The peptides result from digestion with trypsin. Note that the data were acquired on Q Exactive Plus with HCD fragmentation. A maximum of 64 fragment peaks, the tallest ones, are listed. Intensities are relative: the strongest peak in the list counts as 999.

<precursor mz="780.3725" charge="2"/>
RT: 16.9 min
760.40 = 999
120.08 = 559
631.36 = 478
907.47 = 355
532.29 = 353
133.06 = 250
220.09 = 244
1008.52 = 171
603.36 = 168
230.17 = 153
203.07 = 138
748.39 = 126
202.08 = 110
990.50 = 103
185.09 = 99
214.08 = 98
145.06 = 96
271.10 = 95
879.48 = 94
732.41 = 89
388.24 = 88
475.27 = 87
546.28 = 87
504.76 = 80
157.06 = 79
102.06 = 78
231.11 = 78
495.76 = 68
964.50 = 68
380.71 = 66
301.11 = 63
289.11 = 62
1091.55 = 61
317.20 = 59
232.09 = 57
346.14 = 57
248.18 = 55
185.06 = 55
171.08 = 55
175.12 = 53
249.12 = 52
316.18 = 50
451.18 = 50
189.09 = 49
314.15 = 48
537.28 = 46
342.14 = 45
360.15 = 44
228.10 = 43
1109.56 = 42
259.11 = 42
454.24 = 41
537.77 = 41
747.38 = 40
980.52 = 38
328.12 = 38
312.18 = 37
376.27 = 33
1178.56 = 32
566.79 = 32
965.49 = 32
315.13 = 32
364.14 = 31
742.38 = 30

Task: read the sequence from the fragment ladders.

The neutral mass is 1558.730 Da for the 2+ precursor at m/z 780.3725.

Start at 19.018 (water plus a proton) and follow the y series from the C-terminus:
y1 133.06: +114.04 = N
y2 220.09: +87.03 = S
y4 364.14: +144.05 = maybe G + S; order not shown
y5 451.18: +87.04 = S
The whole peptide (MH+) lies 1108.56 above the last y ion, matching a stretch that the mass alone does not identify

b-ion series, N-terminus onward, starting at 1.007 (a proton):
b1 317.20: +316.19 = S with the terminal +229.16
b2 388.24: +71.04 = A
b3 475.27: +87.03 = S
b4 532.29: +57.02 = G
b5 631.36: +99.07 = V
b6 760.40: +129.04 = E
b7 907.47: +147.07 = F
b8 1008.52: +101.05 = T
b9 1109.56: +101.04 = T

Combined: (tmt)-SASGVEFTTS<gap 144.05>SN. These steps give only the mass of each gap.

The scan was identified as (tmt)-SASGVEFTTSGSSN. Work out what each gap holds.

GS weighs 144.053, for the gap of 144.05.
Its calculated mass is 1558.731 Da, and the precursor gives 1558.730.

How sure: confident, 99%
Matched peaks: 102.06 [immonium E], 120.08 [immonium F], 133.06 [y1], 145.06 [internal-SG], 171.08 [internal-TS-H2O], 189.09 [internal-TS], 202.08 [y2-H2O], 203.07 [y2-NH3], 214.08 [internal-SGS-H2O], 220.09 [y2], 230.17 [tag ion], 231.11 [internal-FT-H2O], 232.09 [internal-SGS], 249.12 [internal-FT], 289.11 [y3-H2O], 317.20 [b1], 346.14 [y4-H2O], 364.14 [y4], 388.24 [b2], 451.18 [y5], 475.27 [b3], 532.29 [b4], 603.36 [a5], 631.36 [b5], 732.41 [a6], 760.40 [b6], 879.48 [a7], 907.47 [b7], 980.52 [a8], 990.50 [b8-H2O], 1008.52 [b8], 1091.55 [b9-H2O], 1109.56 [b9]